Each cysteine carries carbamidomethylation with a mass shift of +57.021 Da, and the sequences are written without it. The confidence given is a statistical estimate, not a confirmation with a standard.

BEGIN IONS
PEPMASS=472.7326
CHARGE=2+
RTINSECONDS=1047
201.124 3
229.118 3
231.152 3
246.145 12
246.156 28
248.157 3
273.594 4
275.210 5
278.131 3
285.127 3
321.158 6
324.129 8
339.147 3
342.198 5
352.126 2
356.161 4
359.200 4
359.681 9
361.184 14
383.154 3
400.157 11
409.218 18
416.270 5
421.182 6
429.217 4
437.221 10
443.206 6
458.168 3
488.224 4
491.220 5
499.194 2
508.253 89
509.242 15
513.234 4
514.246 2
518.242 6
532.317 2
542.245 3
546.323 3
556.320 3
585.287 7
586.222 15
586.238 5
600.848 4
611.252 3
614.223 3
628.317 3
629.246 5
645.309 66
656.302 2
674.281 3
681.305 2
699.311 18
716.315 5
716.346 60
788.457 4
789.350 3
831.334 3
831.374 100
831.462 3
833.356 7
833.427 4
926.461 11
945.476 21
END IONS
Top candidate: IDAHFDAR
Chance of being right: 99%
PTMs: none
Chemical formula: C41H61N13O13
Calculated mass: 943.4512 Da
Error: -0.6 ppm
Intensity explained: 58%
Backbone bonds with an ion: 6 of 7
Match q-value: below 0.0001
Source protein: Methyl-accepting chemotaxis protein (CCNA_01727, A0A0H3C7A0)
Residues whose order the peaks leave open: A7-R8
Fragment annotation:
a2: 201.124
b2: 229.118
y2: 246.156
int(DAH): 324.129
y3: 361.184
y4-17: 491.220
y4: 508.253
y5: 645.309
b6-18: 681.305
b6: 699.311
y6: 716.346
y7: 831.374

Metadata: The material is from Caulobacter vibrioides NA1000. Sample conditions: strain: NA1000; medium: PYE. Digestion enzyme: trypsin. Note that the instrument was timsTOF Pro.